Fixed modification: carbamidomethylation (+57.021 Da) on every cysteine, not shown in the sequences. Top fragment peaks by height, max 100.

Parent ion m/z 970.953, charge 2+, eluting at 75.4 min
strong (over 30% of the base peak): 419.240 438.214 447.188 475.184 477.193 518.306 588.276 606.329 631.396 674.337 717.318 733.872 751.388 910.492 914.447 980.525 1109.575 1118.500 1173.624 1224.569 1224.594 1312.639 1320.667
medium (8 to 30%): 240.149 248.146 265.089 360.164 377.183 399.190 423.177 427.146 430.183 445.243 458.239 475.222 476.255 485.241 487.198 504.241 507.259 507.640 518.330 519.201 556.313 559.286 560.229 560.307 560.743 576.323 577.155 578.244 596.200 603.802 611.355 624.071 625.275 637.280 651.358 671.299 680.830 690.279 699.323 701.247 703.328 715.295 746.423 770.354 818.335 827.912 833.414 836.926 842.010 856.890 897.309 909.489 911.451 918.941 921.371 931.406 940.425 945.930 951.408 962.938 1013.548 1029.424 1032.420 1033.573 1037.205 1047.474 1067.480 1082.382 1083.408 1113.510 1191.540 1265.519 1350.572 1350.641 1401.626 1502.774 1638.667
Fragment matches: 419.24 -> y(3) +LMR, 518.31 -> y(4) +V, 631.40 -> y(5) +L, 746.42 -> y(6) +D, 909.49 -> y(7) +Y, 980.53 -> y(8) +A, 1109.58 -> y(9) +E, 1224.59 -> y(10) +D, 733.87 -> y(12) 2+ +IE, 856.89 -> y(14) 2+ +N(deam)M, 475.18 -> b(4), 588.28 -> b(5) +I, 717.32 -> b(6) +E, 1032.42 -> b(9) +DEA, 603.80 -> y(10)-H2O 2+, 447.19 -> a(4)
Peptide call: DLN(deam)MIEDEAYDLVLMR
P(correct): 0.95
Molecular formula: C83H133N19O30S2
Calculated mass: 1939.8907 Da
Explained intensity: 27%
Bonds covered: 11 of 15
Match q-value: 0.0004

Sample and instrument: Origin (species): Chlamydomonas reinhardtii. Sample conditions: material: purified mitochondria; extract: immunoprecipitation eluate. Peptides were produced with trypsin as the protease. Tandem mass spectra were obtained on Q Exactive.